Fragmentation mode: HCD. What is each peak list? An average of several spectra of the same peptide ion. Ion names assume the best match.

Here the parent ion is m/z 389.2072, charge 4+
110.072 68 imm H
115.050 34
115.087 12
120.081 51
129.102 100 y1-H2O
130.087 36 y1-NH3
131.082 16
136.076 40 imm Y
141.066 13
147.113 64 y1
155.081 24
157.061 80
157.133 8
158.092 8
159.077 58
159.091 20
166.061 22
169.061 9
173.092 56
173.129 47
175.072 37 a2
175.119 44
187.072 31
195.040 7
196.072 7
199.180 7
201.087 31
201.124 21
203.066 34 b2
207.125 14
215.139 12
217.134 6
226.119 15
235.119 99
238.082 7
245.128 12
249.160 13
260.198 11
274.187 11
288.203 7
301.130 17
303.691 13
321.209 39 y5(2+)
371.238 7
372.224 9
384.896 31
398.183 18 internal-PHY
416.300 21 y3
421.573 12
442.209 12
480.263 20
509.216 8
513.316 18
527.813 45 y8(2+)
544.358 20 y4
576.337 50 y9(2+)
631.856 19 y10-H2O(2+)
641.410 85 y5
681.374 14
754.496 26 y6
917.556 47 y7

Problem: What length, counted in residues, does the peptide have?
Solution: Length: 13 residues.

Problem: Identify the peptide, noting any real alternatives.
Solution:
* SDAEPHYLPQLRK (confidence 99%)

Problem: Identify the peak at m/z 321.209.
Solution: The annotation at m/z 321.209 is y5(2+), which stands for the last 5 residues (PQLRK), charge 2+.

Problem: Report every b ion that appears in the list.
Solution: b2.